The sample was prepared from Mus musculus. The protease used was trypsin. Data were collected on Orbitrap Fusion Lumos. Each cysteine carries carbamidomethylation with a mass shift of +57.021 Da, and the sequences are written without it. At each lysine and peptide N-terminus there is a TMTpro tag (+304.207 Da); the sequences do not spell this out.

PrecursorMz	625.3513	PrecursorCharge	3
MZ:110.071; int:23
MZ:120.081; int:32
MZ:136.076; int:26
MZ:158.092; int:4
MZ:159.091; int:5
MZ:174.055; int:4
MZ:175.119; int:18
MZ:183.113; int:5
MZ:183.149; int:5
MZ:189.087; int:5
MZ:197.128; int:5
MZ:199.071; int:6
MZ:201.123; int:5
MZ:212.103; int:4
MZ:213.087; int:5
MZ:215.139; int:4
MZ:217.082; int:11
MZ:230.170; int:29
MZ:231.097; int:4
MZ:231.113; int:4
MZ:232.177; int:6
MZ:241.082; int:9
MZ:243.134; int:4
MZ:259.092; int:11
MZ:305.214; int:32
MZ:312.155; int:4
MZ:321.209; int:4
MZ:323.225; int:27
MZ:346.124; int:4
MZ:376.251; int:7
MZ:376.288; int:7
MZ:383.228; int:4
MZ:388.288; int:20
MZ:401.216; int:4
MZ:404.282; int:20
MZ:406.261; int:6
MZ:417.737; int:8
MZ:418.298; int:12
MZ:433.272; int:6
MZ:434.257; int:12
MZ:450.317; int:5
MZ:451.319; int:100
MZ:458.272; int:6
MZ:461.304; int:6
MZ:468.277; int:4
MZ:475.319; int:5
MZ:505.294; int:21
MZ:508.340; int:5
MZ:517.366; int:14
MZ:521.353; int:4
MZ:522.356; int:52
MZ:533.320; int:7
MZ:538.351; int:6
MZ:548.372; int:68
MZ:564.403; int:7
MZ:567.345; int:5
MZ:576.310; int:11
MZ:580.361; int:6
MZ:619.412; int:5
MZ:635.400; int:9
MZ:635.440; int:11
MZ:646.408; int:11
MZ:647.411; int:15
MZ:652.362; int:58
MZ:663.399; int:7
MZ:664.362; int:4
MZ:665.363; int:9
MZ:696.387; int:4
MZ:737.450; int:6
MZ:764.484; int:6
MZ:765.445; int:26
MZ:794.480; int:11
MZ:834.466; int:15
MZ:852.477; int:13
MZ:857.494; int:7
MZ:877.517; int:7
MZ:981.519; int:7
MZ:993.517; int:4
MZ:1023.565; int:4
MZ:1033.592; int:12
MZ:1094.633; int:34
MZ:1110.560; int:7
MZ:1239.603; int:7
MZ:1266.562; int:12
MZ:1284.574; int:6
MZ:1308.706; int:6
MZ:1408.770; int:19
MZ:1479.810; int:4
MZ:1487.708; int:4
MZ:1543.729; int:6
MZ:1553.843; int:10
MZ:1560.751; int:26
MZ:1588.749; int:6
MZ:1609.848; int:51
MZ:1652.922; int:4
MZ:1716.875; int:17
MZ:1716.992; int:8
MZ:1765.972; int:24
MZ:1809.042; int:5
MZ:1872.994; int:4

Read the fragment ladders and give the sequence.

The precursor sits at m/z 625.3513 with charge 3+, so the neutral mass is 1873.032 Da.

y ladder, starting at 19.018 for water plus a proton, read from the C-terminus:
y1 451.319: +432.301 = K(+304.21)
y2 522.356: +71.037 = A
y3 635.440: +113.084 = L/I
y4 764.484: +129.044 = E
Whole peptide (MH+) minus the last y ion: 1109.56 = residues left unassigned

Stepping through the b ions from the N-terminus, beginning from a proton (1.007):
b1 434.257: +433.250 = E with the terminal +304.21
b2 505.294: +71.037 = A
b3 652.362: +147.068 = F
b4 765.445: +113.083 = L/I
b5 852.477: +87.032 = S
b6 981.519: +129.042 = E
b7 1110.560: +129.041 = E
b8 1239.603: +129.043 = E
The whole peptide (MH+ - H2O) lies 616.43 above the last b ion, matching residues left unassigned

The peptide in the match is EAFISEEEIAK, at 1873.033 Da by calculation. Note that the steps do not separate L from I.

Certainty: 0.99
Fragment assignments:
- y1 +K, 451.319
- y2 +A, 522.356
- y3 +I, 635.440
- y4 +E, 764.484
- b1 +E, 434.257
- b2 +A, 505.294
- b3 +F, 652.362
- b4 +I, 765.445
- b5 +S, 852.477
- b6 +E, 981.519
- b7 +E, 1110.560
- b8 +E, 1239.603
- b5-H2O, 834.466
- a1, 406.261
- a4, 737.450
- int(SEE), 346.124
- imm. F, 120.081
- whole tag, 305.214